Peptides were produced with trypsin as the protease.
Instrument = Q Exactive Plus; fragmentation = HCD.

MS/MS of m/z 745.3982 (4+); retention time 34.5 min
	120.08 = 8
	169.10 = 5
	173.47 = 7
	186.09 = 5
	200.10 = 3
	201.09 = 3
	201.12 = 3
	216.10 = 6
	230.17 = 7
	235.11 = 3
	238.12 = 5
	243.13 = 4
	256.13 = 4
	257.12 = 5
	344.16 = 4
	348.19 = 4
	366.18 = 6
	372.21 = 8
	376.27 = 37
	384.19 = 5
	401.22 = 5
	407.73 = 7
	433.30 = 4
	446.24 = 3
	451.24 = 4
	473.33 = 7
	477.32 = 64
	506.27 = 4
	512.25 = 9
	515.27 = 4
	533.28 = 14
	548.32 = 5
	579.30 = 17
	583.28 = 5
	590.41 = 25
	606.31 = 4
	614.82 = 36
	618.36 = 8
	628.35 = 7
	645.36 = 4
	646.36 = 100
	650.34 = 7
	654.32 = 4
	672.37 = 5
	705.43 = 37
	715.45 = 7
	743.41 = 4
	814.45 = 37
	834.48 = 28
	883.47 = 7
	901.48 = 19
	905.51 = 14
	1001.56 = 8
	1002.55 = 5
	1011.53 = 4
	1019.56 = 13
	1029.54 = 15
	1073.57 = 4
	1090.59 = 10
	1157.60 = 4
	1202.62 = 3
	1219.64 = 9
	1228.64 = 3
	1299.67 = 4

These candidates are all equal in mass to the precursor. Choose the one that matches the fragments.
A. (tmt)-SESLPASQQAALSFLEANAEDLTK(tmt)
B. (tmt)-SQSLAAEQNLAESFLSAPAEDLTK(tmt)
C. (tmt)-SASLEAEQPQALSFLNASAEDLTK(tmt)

A = (tmt)-SESLPASQQAALSFLEANAEDLTK(tmt). Matched ions (b and y): 19 for A, 7 for B and 6 for C.

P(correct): 99%
Fragment assignments:
376.27 → y1
477.32 → y2
590.41 → y3
705.43 → y4
834.48 → y5
905.51 → y6
1019.56 → y7
1090.59 → y8
1219.64 → y9
446.24 → b2
533.28 → b3
646.36 → b4
743.41 → b5
814.45 → b6
901.48 → b7
1029.54 → b8
1157.60 → b9
1228.64 → b10
1299.67 → b11
1073.57 → y8-17
1202.62 → y9-17
515.27 → b3-18
628.35 → b4-18
883.47 → b7-18
1011.53 → b8-18
618.36 → a4
169.10 → int(PA)
186.09 → int(AN)
200.10 → int(QA)
201.09 → int(EA)
201.12 → int(SL)
216.10 → int(SQ)
235.11 → int(SF)
238.12 → int(PAS-18)
243.13 → int(LE)
256.13 → int(PAS)
257.12 → int(QQ)
344.16 → int(SQQ)
348.19 → int(LSF)
384.19 → int(PASQ)
512.25 → int(PASQQ)
583.28 → int(PASQQA)
120.08 → F immonium
230.17 → whole tag